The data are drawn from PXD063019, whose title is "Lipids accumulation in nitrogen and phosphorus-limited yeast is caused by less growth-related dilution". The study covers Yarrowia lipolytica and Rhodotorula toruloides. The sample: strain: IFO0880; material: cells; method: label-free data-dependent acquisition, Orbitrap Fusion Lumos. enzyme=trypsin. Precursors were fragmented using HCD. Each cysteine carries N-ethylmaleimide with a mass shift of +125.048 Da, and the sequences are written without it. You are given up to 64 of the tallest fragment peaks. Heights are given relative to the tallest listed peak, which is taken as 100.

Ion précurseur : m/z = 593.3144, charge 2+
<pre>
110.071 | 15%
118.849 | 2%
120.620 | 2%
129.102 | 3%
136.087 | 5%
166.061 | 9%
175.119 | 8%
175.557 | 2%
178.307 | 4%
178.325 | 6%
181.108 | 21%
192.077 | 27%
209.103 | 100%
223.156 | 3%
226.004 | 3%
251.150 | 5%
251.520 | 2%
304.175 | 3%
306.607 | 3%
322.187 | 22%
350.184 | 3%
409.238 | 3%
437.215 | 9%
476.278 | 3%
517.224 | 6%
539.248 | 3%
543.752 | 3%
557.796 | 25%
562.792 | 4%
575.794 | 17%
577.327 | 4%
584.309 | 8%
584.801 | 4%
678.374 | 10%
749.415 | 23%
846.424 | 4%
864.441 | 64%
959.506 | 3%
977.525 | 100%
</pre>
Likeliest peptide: AHLDATTTLSR (confidence 99%)
Modifications: none
Calculated monoisotopic mass: 1184.6149 Da
Matched intensity: 80%
Neutral mass: 1184.614 Da
Peptide ends: one end was not made by the enzyme
Residues the ladder does not order: T8-S10
Peak annotations: b2 = 209.103 | y9 = 977.525 | y8 = 864.441 | y10++ = 557.796 | y7 = 749.415 | b3 = 322.187 | a2 = 181.108 | immonium H = 110.071 | y6 = 678.374 | b4 = 437.215 | y1 = 175.119 | precursor-H2O++ = 584.309 | internal HL = 251.150 | y5 = 577.327 | precursor-NH3++ = 584.801 | y8-H2O = 846.424 | internal HL-CO = 223.156 | b3-H2O = 304.175 | y4 = 476.278